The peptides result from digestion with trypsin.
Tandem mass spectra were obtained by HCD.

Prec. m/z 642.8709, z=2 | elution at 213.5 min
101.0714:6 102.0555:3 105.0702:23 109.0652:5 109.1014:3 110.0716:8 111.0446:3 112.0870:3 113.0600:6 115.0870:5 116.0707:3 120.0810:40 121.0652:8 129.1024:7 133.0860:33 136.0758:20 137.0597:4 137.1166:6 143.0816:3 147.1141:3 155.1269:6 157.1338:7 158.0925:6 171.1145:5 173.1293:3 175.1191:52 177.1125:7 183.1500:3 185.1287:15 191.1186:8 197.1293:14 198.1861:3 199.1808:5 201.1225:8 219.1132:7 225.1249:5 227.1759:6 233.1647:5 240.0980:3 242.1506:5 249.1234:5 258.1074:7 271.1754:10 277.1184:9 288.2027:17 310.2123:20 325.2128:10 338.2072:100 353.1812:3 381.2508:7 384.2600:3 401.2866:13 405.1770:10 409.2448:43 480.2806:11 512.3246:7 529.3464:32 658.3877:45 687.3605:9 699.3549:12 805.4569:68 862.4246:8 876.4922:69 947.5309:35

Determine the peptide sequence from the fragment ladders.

Since the precursor at m/z 642.8709 has charge 2+, its neutral mass is 1283.727 Da.

Beginning at water plus a proton (19.018), read the y ions from the C-terminus:
y1 175.1191: +156.1013 = R
y2 288.2027: +113.0836 = L/I
y3 401.2866: +113.0839 = L/I
y4 529.3464: +128.0598 = Q
y5 658.3877: +129.0413 = E
y6 805.4569: +147.0692 = F
y7 876.4922: +71.0353 = A
y8 947.5309: +71.0387 = A
Interval from the last y ion to the full peptide (MH+): 337.20 = unidentified residues

b ladder from the N-terminus, baseline proton = 1.007:
b ion 225.1249: +224.1176 = unidentified residues
b ion 338.2072: +113.0823 = L/I
b ion 409.2448: +71.0376 = A
b ion 480.2806: +71.0358 = A

What the steps support is <gap 224.1176>LAAFEQLLR; they leave the rest open. L is written for L/I.

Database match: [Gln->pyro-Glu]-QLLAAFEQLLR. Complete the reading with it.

224.1176 = [Gln->pyro-Glu]-QL (calculated 224.116)
Total: 1283.724 Da calculated, 1283.727 Da from the precursor.

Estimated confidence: 99%
Labelled peaks: y1 = 175.1191 | y2 = 288.2027 | y3 = 401.2866 | y4 = 529.3464 | y5 = 658.3877 | y6 = 805.4569 | y7 = 876.4922 | y8 = 947.5309 | b2 = 225.1249 | b3 = 338.2072 | b4 = 409.2448 | b5 = 480.2806 | y1-NH3 = 158.0925 | y2-NH3 = 271.1754 | y3-NH3 = 384.2600 | a2 = 197.1293 | a3 = 310.2123 | a4 = 381.2508 | int(AA-CO) = 115.0870 | int(AA) = 143.0816 | int(LA-CO) = 157.1338 | int(LA) = 185.1287 | int(AF-CO) = 191.1186 | int(LL-CO) = 199.1808 | int(AF) = 219.1132 | int(LL) = 227.1759 | int(EQ-H2O) = 240.0980 | int(QL) = 242.1506 | int(FE-CO) = 249.1234 | int(EQ) = 258.1074 | int(FE) = 277.1184 | int(FEQ) = 405.1770 | Q immonium = 101.0714 | E immonium = 102.0555 | R-NH3 immonium = 112.0870 | F immonium = 120.0810